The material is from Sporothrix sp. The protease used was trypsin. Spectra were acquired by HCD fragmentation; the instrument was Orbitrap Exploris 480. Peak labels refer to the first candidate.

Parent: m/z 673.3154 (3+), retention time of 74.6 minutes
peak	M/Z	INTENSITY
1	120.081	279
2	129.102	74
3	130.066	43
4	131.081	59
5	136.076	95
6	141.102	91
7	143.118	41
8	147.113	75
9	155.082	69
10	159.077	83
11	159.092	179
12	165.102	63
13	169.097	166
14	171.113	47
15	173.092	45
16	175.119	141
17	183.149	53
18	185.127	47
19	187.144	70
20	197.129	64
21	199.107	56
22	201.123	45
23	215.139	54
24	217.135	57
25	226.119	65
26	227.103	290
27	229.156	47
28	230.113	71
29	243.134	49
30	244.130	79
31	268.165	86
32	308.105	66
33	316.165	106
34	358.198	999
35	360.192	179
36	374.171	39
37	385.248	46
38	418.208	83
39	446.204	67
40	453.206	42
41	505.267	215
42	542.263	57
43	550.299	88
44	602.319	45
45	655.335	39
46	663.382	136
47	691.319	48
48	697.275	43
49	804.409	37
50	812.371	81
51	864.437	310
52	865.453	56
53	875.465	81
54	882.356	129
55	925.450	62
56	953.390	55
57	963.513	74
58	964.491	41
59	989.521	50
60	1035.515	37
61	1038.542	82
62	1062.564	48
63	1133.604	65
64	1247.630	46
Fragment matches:
175.119 → y1
453.206 → y3
697.275 → y5
882.356 → y7
953.390 → y8
550.299 → b5
663.382 → b6
964.491 → b8
136.076 → imm. Y
159.092 → imm. W
ID: HVELALWDTAGQEDYDR
Conf.: 99%
Modified residues: none
Calculated monoisotopic mass: 2016.9177 Da
Bonds covered: 8 of 16
Precursor neutral mass: 2016.924 Da